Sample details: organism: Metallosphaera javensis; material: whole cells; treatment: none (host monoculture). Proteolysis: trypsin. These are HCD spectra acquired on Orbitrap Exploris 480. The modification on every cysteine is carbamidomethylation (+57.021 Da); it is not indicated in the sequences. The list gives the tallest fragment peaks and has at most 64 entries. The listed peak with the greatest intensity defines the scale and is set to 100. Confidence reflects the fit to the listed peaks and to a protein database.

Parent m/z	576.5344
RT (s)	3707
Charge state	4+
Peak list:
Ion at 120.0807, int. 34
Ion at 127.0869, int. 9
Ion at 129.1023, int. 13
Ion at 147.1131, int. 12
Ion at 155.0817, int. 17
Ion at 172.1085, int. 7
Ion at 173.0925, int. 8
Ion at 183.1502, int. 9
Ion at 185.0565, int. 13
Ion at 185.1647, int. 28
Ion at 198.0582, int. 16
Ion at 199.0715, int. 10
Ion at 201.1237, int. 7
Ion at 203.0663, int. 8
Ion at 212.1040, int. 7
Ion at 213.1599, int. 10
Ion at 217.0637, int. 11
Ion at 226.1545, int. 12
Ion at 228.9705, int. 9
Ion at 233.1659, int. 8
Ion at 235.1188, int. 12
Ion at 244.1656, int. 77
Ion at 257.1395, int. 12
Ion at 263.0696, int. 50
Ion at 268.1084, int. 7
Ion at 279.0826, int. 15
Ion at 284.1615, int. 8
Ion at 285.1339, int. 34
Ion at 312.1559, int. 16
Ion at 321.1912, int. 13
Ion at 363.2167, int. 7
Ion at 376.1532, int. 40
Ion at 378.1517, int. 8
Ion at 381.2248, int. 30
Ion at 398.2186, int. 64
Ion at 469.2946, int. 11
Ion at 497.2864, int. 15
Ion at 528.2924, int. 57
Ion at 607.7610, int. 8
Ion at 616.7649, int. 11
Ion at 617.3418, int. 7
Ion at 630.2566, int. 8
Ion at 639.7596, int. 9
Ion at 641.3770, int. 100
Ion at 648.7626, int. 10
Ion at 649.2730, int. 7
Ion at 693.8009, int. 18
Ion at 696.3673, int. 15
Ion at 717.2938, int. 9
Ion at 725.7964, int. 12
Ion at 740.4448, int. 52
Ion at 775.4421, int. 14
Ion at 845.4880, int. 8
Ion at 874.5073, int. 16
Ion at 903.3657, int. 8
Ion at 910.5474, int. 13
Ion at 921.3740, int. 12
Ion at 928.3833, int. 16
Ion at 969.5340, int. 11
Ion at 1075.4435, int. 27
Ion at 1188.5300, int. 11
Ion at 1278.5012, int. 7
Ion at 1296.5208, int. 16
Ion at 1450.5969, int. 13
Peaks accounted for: immonium F (120.0807), int. GP-CO (127.0869), y1-H2O (129.1023), y1 (147.1131), int. GP (155.0817), int. LV-CO (185.1647), b2-CH4SO (199.0715), int. GPG (212.1040), int. LV (213.1599), y2-H2O (226.1545), int. HP (235.1188), y2 (244.1656), int. FH-CO (257.1395), b2 (263.0696), int. FH (285.1339), b3-CH4SO (312.1559), y5++ (321.1912), y3-H2O (363.2167), b3 (376.1532), y3 (381.2248), int. LFH (398.2186), int. VLFH (497.2864), y4 (528.2924), b11-H2O++ (639.7596), y5 (641.3770), b11++ (648.7626), y13-H2O++ (696.3673), b13++ (725.7964), y6 (740.4448), y8 (910.5474), b11-H2O (1278.5012), b11 (1296.5208), b13 (1450.5969)
Sequences that fit:
1) M[Oxidation]DLFSFHEESGPGLVLFHPK, very high
Modifications: oxidation on M1
Theoretical neutral mass: 2302.1092 Da
Explained intensity: 71%
Precursor neutral mass: 2302.108 Da